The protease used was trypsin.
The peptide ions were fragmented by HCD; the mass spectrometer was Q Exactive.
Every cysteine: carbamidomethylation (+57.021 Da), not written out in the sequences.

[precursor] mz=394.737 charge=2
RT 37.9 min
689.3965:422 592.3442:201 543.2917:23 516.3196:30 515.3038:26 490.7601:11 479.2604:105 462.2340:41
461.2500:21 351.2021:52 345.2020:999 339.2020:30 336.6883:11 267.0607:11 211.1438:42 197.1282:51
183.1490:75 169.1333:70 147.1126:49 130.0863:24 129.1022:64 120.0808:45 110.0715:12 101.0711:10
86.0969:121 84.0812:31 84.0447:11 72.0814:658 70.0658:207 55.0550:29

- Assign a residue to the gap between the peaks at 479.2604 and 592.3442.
  Spacing 113.0838 -> leucine or isoleucine (L/I), residue mass 113.0841.

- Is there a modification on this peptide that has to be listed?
  No, there is none to report.

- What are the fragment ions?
  y1 +K at 147.1126, y3 +GF at 351.2021, y4 +Q at 479.2604, y5 +L at 592.3442, y6 +P at 689.3965, y6++ at 345.2020, b2 +VP at 197.1282, y1-H2O at 129.1022, y1-NH3 at 130.0863, y4-H2O at 461.2500, y4-NH3 at 462.2340, y6-NH3++ at 336.6883, a2 at 169.1333, internal PL-CO at 183.1490, internal PL at 211.1438, internal PLQ at 339.2020, internal PLQGF at 543.2917, imm. P at 70.0658, imm. V at 72.0814, imm. Q-NH3 at 84.0447, imm. K-NH3 at 84.0812, imm. L/I at 86.0969, imm. Q at 101.0711, imm. F at 120.0808

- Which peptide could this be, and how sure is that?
  VPLQGFK (0.99)

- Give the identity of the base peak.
  Peak at m/z 345.2020, assigned y6++: the last 6 residues (PLQGFK), charge 2+.

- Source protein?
  E3 ubiquitin-protein ligase SMURF1 (SMURF1, Q9HCE7), residues 687 to 693 (shared; other genes: 1).

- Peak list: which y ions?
  y1, y3, y4, y5 and y6.

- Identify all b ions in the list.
  b2.